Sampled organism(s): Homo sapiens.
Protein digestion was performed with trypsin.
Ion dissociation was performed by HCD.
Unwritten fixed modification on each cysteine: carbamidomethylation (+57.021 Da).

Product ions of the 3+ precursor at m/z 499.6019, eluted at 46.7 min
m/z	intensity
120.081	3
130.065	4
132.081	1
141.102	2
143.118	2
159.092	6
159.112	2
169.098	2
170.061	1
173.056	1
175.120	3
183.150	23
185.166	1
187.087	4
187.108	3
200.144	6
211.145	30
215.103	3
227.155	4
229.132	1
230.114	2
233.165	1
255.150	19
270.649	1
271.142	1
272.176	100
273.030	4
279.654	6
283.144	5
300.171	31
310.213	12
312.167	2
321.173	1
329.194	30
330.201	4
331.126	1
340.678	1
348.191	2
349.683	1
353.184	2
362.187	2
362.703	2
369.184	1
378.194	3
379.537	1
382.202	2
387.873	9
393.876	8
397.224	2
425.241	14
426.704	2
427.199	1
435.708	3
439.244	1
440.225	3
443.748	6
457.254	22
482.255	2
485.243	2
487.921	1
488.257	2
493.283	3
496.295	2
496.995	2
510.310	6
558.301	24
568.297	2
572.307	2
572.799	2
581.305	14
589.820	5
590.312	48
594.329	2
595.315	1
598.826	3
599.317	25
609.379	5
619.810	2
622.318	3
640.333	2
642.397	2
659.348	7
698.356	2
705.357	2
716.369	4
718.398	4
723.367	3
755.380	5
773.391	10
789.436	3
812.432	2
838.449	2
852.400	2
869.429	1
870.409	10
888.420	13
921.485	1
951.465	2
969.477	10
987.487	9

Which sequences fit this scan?
1. WIPLVN[Deamidated]GGTTQGPR (prob. 99%)

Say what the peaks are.
175.120,y1
272.176,y2
329.194,y3
457.254,y4
229.132,y4^2+
558.301,y5
279.654,y5^2+
659.348,y6
716.369,y7
773.391,y8
888.420,y9
987.487,y10
599.317,y12^2+
300.171,b2
397.224,b3
510.310,b4
609.379,b5
838.449,b8
312.167,y3-NH3
439.244,y4-H2O
440.225,y4-NH3
270.649,y5-H2O^2+
271.142,y5-NH3^2+
321.173,y6-H2O^2+
698.356,y7-H2O
349.683,y7-H2O^2+
755.380,y8-H2O
378.194,y8-H2O^2+
870.409,y9-H2O
435.708,y9-H2O^2+
969.477,y10-H2O
485.243,y10-H2O^2+
590.312,y12-H2O^2+
921.485,b9-H2O
173.056,internal-N[Deamidated]G
183.150,internal-IP-CO
187.108,internal-VN[Deamidated]-CO
211.145,internal-IP
215.103,internal-VN[Deamidated]
230.114,internal-TQ
310.213,internal-PLV
331.126,internal-N[Deamidated]GGT
425.241,internal-PLVN[Deamidated]
159.092,immonium W

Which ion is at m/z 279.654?
For m/z 279.654, the assignment is y5^2+: the last 5 residues (TQGPR), charge 2+.

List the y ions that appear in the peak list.
y1, y2, y3, y4, y5, y6, y7, y8, y9, y10 and y12.

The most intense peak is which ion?
Ion: y2. m/z: 272.176. Corresponds to the last 2 residues (PR), charge 1+.